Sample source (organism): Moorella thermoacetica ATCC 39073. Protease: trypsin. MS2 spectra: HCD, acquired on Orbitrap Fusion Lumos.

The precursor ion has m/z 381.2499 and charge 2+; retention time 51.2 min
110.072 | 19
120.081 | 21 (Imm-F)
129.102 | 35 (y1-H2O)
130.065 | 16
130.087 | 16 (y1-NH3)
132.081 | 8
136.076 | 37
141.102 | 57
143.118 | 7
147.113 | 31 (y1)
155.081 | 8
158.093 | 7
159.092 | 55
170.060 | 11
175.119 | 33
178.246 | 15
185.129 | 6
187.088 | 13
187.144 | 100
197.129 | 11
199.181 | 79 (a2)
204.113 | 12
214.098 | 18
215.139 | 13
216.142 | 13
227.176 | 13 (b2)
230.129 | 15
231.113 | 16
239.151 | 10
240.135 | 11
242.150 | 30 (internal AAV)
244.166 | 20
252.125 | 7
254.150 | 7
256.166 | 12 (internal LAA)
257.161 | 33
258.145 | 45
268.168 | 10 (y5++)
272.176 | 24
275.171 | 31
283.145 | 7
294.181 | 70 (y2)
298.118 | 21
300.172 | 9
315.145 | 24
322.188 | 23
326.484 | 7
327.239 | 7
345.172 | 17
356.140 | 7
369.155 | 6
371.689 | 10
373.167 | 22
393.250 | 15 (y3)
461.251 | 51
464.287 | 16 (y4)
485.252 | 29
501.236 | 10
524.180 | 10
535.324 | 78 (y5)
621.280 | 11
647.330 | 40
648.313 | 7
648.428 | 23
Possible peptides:
  LLAAVFK (98%)
Formula: C38H64N8O8
Monoisotopic mass: 760.4847 Da
Error: +0.7 ppm
Backbone bonds with an ion: 5 of 6
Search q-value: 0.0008
Precursor neutral mass: 760.485 Da
Stretches of unproven order: none